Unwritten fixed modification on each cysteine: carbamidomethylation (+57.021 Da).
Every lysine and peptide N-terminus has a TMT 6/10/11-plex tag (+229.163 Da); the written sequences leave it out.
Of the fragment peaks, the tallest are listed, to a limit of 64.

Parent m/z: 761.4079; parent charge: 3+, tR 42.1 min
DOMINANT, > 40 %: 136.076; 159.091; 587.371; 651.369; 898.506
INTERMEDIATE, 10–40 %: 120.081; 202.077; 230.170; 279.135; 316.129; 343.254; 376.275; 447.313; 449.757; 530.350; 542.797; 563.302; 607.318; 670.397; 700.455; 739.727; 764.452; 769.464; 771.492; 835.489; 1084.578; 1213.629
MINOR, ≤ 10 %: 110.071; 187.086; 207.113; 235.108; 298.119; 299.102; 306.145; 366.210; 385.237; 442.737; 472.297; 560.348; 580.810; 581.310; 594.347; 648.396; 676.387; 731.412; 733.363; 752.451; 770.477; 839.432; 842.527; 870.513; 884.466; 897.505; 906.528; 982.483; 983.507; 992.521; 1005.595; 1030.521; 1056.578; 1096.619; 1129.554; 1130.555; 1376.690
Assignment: LPTEVEWEYAALGM[+15.9949]AK
Estimated probability: 99%
Mods: oxidation on M14; Theoretical neutral mass: 2281.2070 Da; Explained intensity: 72%
What each peak is:
136.076,imm(Y)
159.091,imm(W)
207.113,YA-CO internal
230.170,cleaved tag
235.108,YA internal
298.119,EW-H2O internal
306.145,YAA internal
316.129,EW internal
343.254,b1
376.275,y1
447.313,y2
530.350,y3-CH4SO
587.371,y4-CH4SO
594.347,y3
651.369,y4
670.397,b4
700.455,y5-CH4SO
764.452,y5
769.464,b5
771.492,y6-CH4SO
835.489,y6
842.527,y7-CH4SO
870.513,a6
898.506,b6
906.528,y7
1005.595,y8-CH4SO
1084.578,b7
1213.629,b8
1376.690,b9

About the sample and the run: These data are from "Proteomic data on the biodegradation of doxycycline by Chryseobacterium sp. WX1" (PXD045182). Sample origin: Chryseobacterium sp. P567. The sample: strain: WX1; material: cells; time: 24 h; medium: doxycycline degradation medium. Digestion: trypsin. How were the spectra acquired? On Orbitrap Exploris 480, using HCD.